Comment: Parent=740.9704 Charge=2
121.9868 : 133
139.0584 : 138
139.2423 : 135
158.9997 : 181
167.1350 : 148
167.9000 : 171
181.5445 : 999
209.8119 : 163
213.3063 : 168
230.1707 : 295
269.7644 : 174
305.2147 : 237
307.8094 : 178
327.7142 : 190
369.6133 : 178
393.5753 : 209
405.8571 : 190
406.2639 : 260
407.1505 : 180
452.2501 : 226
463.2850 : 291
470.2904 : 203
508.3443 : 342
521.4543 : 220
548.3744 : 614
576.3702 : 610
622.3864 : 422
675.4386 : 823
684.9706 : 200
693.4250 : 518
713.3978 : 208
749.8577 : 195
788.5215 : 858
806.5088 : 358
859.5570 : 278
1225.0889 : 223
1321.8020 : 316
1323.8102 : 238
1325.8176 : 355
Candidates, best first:
- [TMTpro]-TGIVLANGK[TMTpro] - 0.99
Elemental formula: C54[13C]14H119N13[15N]4O18
Calculated mass: 1479.9270 Da
Explained intensity: 47%
Cleavages seen: 7 of 8
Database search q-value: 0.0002
Protein match: Microtubule-associated protein 1A (Map1a, Q9QYR6)
Residues: 227-235
Measured neutral mass: 1479.926 Da
What each peak is: 788.5215: b5, 675.4386: b4, 548.3744: a3, 576.3702: b3, 693.4250: y4, 622.3864: y3, 806.5088: y5, 508.3443: y2, 463.2850: b2, 859.5570: b6, 406.2639: b1, 305.2147: whole tag

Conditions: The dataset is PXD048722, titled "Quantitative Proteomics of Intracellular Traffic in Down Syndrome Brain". The biological source of the sample is Mus musculus. Experimental condition: strain: Ts65Dn x B6C3F1 offspring; material: cerebral cortex synaptic fraction; extract: Triton-insoluble synaptic fraction. enzyme=trypsin. Note that the instrument was Orbitrap Fusion.